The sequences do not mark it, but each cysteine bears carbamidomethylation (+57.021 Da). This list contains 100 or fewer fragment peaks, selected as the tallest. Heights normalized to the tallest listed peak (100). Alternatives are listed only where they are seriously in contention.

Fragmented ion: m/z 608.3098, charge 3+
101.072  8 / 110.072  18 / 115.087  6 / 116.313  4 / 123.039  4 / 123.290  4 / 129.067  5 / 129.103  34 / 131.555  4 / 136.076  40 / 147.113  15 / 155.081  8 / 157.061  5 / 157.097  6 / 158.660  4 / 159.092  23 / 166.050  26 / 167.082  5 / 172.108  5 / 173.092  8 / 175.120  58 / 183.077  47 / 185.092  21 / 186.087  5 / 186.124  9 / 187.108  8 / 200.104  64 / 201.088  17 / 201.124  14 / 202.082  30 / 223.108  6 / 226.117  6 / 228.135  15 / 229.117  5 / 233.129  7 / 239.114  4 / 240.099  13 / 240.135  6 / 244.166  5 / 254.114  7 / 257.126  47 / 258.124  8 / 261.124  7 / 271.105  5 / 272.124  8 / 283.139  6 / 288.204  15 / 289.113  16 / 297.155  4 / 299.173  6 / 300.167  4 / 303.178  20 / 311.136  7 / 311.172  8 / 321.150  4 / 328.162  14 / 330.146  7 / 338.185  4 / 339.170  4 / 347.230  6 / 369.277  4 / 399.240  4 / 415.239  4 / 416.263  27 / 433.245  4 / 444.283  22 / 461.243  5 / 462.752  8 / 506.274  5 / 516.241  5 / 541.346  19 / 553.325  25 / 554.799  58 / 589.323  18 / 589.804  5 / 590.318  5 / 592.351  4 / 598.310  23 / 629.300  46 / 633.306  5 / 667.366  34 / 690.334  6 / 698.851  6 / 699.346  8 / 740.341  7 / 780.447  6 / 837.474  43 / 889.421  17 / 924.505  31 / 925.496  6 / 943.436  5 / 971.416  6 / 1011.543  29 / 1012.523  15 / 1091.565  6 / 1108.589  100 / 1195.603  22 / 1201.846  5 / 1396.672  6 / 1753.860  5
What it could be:
- AQGAVSNSPSSGLNHQLR (very strong)
Mods: none; Elemental formula: C74H123N27O27; Calculated monoisotopic mass: 1821.9082 Da; Explained intensity: 59%; Protein: Translation initiation factor eIF4E3 (NCU09546, Q7S2B5); Residues: 138-155; Observed mass: 1821.908 Da
Assignments:
mz,ion
101.072,immonium Q
110.072,immonium H
129.067,GA internal
157.097,SP-CO internal
167.082,SP-H2O internal
172.108,a2
175.120,y1
183.077,b2-NH3
185.092,SP internal
186.087,QG internal
187.108,VS internal
200.104,b2
202.082,SN internal
228.135,LN internal
239.114,b3-H2O
240.099,b3-NH3
254.114,SPS-H2O internal
257.126,b3
271.105,SNS-H2O internal
272.124,SPS internal
288.204,y2
289.113,SNS internal
300.167,a4
311.136,b4-NH3
328.162,b4
399.240,y3-NH3
416.263,y3
462.752,y8++
506.274,y9++
553.325,y4
554.799,y10++
589.804,y11-NH3++
598.310,y11++
667.366,y5
690.334,y13-NH3++
698.851,y13++
780.447,y6
837.474,y7
924.505,y8
1011.543,y9
1091.565,y10-NH3
1108.589,y10

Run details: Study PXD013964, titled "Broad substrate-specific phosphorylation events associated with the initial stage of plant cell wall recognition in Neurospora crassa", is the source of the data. Sampled organism(s): Neurospora crassa. Recorded for this sample: strain: FGSC 2489; genotype: wild type; medium: Vogel's salts, pre-grown on 2% sucrose; treatment: cellobiose; dose: 0.5%; time: 2 minute. Protein cleavage by trypsin. Spectra from Q Exactive.